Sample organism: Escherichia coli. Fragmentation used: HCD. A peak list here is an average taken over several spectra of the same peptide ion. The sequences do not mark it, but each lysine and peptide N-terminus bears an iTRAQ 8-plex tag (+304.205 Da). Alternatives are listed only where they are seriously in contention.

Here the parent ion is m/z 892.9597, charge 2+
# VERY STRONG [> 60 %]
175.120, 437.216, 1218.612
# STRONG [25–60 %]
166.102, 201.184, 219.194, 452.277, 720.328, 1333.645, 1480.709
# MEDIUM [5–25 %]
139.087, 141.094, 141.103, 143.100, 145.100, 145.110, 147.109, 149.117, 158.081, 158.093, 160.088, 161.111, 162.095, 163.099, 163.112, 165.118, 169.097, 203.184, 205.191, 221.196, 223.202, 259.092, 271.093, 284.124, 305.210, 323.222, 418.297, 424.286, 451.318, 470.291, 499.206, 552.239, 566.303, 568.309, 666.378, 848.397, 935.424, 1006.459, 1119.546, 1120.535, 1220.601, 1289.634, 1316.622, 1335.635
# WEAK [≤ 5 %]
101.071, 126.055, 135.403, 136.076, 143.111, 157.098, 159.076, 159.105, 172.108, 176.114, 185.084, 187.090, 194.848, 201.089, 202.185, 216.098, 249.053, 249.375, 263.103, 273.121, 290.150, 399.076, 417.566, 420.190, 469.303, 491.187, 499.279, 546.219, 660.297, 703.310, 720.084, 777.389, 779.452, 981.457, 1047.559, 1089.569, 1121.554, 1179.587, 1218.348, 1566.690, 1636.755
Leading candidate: FN(deam)VLASQPADFDR
Estimated confidence: almost certain, 99%
Mods: deamidation on N2; Chemical formula: C73[13C]7H121N20[15N]O25; Intensity explained: 49%; Bonds covered: 11 of 12; Species: Escherichia coli
Peak identities:
101.07,Imm-Q
141.10,int. PA-CO
158.09,y1-NH3
159.08,int. AS
169.10,int. PA
175.12,y1
216.10,int. SQ
263.10,int. DF
273.12,y2-NH3
284.12,int. PAD
290.15,y2
305.21,whole tag
420.19,y3-NH3
424.29,a1
437.22,y3
452.28,b1
546.22,int. PADFD
552.24,y4
666.38,b3
703.31,y6-NH3
720.33,y6
779.45,b4
848.40,y7
935.42,y8
1006.46,y9
1119.55,y10
1120.54,y10 iso1
1121.55,y10 iso2
1218.61,y11
1316.62,y12-NH3
1333.65,y12